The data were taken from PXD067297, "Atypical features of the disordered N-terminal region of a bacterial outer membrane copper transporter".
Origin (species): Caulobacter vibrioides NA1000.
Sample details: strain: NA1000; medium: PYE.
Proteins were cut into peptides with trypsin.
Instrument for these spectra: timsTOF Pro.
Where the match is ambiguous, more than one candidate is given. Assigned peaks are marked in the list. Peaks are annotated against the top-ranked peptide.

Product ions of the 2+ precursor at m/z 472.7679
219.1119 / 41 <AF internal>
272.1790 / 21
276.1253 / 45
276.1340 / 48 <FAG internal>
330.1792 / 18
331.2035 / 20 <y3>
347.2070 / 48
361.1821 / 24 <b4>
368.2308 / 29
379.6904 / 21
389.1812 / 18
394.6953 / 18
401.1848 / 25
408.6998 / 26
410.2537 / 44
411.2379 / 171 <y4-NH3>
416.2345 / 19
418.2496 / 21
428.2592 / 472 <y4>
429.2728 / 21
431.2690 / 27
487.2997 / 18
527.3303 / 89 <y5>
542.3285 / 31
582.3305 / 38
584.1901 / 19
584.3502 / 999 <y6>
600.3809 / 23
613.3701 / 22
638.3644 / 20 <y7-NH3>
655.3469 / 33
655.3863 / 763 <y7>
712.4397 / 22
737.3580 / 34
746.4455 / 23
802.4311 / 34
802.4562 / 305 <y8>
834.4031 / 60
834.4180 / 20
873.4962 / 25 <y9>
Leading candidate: AAFAGVPGVR
Est. probability: 99%
Alternative assignments: none
Formula: C43H69N13O11
Monoisotopic mass: 943.5240 Da
Intensity explained: 79%
Bonds covered: 7 of 9
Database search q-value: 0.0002
Species: Caulobacter vibrioides
Observed mass: 943.521 Da
Residues whose order the peaks leave open: G8-R10